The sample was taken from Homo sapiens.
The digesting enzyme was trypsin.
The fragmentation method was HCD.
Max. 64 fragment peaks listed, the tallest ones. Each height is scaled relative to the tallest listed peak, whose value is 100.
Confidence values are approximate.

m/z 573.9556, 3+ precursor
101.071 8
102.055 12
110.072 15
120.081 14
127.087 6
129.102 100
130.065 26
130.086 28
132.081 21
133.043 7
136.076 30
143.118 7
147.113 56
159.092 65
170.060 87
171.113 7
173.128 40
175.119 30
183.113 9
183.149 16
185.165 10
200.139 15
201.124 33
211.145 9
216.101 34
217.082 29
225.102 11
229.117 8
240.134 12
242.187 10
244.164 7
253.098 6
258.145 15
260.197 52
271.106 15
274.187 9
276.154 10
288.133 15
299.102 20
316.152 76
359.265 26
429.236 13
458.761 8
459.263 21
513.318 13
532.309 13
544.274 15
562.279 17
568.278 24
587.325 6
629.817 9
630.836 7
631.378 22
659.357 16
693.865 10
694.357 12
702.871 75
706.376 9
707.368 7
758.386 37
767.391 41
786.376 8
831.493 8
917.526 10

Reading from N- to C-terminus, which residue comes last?
K (lysine).

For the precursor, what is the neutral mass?
Take the m/z, subtract 1.00728, multiply what remains by 3, and you get 1718.845 Da.

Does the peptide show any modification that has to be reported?
Modifications to report: none.

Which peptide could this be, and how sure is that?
{"WESGSLLEREEKEK": "99%"}

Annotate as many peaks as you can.
m/z 129.102: y_1-H2O
m/z 702.871: y_12^2
m/z 159.092: W immonium
m/z 147.113: y_1
m/z 767.391: y_13^2
m/z 758.386: y_13-H2O^2
m/z 130.086: y_1-NH3
m/z 568.278: precursor-NH3^3
m/z 659.357: y_11^2
m/z 258.145: y_2-H2O
m/z 288.133: a_2
m/z 694.357: y_12-NH3^2
m/z 102.055: E immonium
m/z 276.154: y_2
m/z 693.865: y_12-H2O^2
m/z 630.836: y_10^2
m/z 587.325: y_9^2

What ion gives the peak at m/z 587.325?
You are looking at y_9^2 at m/z 587.325, which corresponds to the last 9 residues (LLEREEKEK), charge 2+.

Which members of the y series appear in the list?
y1, y2, y9, y10, y11, y12 and y13.